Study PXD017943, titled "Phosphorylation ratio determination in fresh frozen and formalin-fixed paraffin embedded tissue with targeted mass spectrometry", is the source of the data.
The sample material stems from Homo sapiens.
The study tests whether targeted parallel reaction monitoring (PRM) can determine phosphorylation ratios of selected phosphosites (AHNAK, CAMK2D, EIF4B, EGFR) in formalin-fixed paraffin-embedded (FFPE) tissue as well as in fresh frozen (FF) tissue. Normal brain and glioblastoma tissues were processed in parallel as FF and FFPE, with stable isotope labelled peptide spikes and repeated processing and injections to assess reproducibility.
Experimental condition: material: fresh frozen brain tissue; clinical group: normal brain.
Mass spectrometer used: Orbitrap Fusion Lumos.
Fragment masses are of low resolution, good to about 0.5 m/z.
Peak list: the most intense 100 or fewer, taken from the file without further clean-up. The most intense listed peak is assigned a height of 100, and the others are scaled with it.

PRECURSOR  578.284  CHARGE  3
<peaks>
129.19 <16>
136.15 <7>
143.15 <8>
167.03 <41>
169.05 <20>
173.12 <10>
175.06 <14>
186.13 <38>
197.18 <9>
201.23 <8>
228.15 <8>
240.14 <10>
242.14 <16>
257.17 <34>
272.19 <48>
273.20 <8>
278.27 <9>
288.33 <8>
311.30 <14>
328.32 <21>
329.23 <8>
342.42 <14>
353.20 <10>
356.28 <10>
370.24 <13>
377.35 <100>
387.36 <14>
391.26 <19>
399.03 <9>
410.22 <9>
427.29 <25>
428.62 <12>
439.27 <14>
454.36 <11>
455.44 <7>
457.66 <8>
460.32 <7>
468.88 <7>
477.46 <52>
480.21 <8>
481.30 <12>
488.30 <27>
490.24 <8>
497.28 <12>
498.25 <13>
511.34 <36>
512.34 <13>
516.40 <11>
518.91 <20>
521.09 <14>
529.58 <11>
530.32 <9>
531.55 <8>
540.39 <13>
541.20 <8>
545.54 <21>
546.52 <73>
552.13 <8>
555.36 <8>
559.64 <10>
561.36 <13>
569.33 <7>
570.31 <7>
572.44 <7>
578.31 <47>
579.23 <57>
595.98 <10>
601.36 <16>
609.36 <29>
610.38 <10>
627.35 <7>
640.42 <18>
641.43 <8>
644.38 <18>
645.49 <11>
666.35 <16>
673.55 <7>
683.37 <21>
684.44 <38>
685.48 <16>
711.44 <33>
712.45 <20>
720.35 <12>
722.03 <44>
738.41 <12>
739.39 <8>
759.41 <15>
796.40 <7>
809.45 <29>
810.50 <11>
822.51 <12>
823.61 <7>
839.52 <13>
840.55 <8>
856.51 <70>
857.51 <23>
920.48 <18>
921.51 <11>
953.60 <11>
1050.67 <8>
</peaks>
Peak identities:
- 272.19: y2+
- 186.13: b2+
- 511.34: y5-H3PO4+
- 257.17: b3+
- 711.44: y7-H3PO4+
- 609.36: y5+
- 809.45: y7+
- 427.29: b5+
- 683.37: b7+
- 712.45: y7-H3PO4+ iso1
- 640.42: y6-H3PO4+
- 666.35: b7-NH3+
- 175.06: y1+
- 439.27: y3+
- 839.52: y8-H3PO4+
- 498.25: b10++
- 512.34: y5-H3PO4+ iso1
- 738.41: y6+
- 720.35: y6-H2O+
- 454.36: y4-H3PO4+
- 810.50: y7+ iso1
- 240.14: b3-NH3+
- 610.38: y5+ iso1
- 410.22: b5-NH3+
- 399.03: b8++
- 555.36: b6+
- 641.43: y6-H3PO4+ iso1
- 840.55: y8-H3PO4+ iso1
- 460.32: y8-H2O++
- 796.40: b8+
- 572.44: p-H2O+++
Putative peptide: GQAAVQQLQAEGLS[+79.9663]PR, probability 0.99
Modified residues: phosphorylation on S14; Molecular formula: C69H118N23O27P; Calculated mass: 1731.8305 Da; Order not fixed by the main ion series: G1-Q2, A4-V5, G12-L13